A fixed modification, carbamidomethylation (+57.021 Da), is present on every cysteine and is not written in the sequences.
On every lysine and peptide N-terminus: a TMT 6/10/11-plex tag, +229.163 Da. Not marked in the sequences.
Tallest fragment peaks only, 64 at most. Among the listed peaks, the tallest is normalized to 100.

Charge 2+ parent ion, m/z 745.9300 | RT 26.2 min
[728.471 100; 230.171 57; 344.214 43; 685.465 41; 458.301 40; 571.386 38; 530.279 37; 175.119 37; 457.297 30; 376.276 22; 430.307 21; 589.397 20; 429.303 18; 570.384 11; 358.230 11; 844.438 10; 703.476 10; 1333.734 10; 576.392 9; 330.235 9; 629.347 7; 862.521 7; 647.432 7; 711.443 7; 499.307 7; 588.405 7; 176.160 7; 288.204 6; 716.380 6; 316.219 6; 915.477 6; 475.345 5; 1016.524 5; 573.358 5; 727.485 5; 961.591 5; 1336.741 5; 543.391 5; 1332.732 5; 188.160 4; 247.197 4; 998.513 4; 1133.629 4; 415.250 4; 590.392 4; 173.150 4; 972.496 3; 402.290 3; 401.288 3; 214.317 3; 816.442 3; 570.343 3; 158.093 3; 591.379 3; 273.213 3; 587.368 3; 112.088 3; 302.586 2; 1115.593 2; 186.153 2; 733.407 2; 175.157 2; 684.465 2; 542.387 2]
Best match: QGDVSQATVK
Certainty: strong, 90%
Modifications: only the fixed ones
Calculated monoisotopic mass: 1489.8506 Da
Precursor mass error: -3.5 ppm
Backbone bonds with an ion: 9 of 9
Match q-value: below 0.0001
Protein match: FYVE and coiled-coil domain-containing protein 1 (Fyco1, Q8VDC1)
Residues the ladder does not order: none
Ion assignments:
[728.471 100 (unknown); 230.171 57 (cleaved tag); 344.214 43 (unknown); 685.465 41 (unknown); 458.301 40 (unknown); 571.386 38 (unknown); 530.279 37 (b3); 175.119 37 (unknown); 457.297 30 (unknown); 376.276 22 (y1); 430.307 21 (unknown); 589.397 20 (unknown); 429.303 18 (unknown); 570.384 11 (unknown); 358.230 11 (b1); 844.438 10 (b6); 703.476 10 (unknown); 1333.734 10 (unknown); 576.392 9 (y3); 330.235 9 (a1); 629.347 7 (b4); 862.521 7 (y6); 647.432 7 (y4); 711.443 7 (unknown); 499.307 7 (unknown); 588.405 7 (unknown); 176.160 7 (unknown); 288.204 6 (unknown); 716.380 6 (b5); 316.219 6 (unknown); 915.477 6 (b7); 475.345 5 (y2); 1016.524 5 (b8); 573.358 5 (unknown); 727.485 5 (unknown); 961.591 5 (y7); 1336.741 5 (unknown); 543.391 5 (unknown); 1332.732 5 (unknown); 188.160 4 (unknown); 247.197 4 (unknown); 998.513 4 (b8-H2O); 1133.629 4 (y9); 415.250 4 (b2); 590.392 4 (unknown); 173.150 4 (unknown); 972.496 3 (unknown); 402.290 3 (unknown); 401.288 3 (unknown); 214.317 3 (unknown); 816.442 3 (a6); 570.343 3 (unknown); 158.093 3 (unknown); 591.379 3 (unknown); 273.213 3 (unknown); 587.368 3 (unknown); 112.088 3 (unknown); 302.586 2 (unknown); 1115.593 2 (b9); 186.153 2 (unknown); 733.407 2 (unknown); 175.157 2 (unknown); 684.465 2 (unknown); 542.387 2 (unknown)]

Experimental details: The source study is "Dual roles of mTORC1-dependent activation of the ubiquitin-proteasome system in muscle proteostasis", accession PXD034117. The origin of the sample is Mus musculus. Sample conditions: material: skeletal muscle. Proteins were subjected to digestion with trypsin. The data come from Q Exactive HF.